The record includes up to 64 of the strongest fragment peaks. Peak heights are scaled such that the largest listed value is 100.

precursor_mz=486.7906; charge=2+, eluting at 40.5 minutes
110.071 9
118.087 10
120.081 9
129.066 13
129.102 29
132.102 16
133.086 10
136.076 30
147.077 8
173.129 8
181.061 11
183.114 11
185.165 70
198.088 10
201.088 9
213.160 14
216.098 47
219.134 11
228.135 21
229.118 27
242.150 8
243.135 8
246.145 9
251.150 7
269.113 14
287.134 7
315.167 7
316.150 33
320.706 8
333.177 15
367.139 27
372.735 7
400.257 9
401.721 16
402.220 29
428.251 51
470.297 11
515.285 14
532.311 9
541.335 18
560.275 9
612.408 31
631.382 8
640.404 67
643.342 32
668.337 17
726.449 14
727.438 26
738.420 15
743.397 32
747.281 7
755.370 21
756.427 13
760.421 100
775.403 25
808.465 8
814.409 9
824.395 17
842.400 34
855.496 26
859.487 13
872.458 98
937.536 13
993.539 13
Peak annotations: 118.087 y1 | 246.145 y2 | 333.177 y3 | 760.421 y7 | 859.487 y8 | 213.160 b2 | 470.297 b4 | 541.335 b5 | 640.404 b6 | 320.706 b6^2+ | 727.438 b7 | 855.496 b8 | 428.251 b8^2+ | 228.135 y2-H2O | 229.118 y2-NH3 | 315.167 y3-H2O | 316.150 y3-NH3 | 743.397 y7-NH3 | 185.165 a2 | 612.408 a6 | 198.088 internal-SQ-H2O | 201.088 internal-EA | 216.098 internal-SQ
Rank 1: LVKEAVSQV
Posterior probability: 99%
Competing matches: n/a
Molecular formula: C43H77N11O14; Calculated monoisotopic mass: 971.5651 Da; Precursor mass error: +1.5 ppm; Share of listed intensity explained: 49%; Bonds covered: 7 of 8; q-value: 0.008; Protein: Deubiquitinating protein VCPIP1 (VCPIP1, Q96JH7); Position in protein: 978-986; Species: Homo sapiens; Precursor neutral mass: 971.567 Da; Residues whose order the peaks leave open: K3-E4

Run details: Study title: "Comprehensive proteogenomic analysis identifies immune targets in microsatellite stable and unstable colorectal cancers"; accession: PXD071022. Species of origin: Homo sapiens. Experimental condition: material: primary tumor tissue (colon); clinical group: colorectal adenocarcinoma; extract: HLA class I peptides (W6/32 immunoprecipitation). The samples were not digested with a protease. Spectra were acquired on Orbitrap Ascend.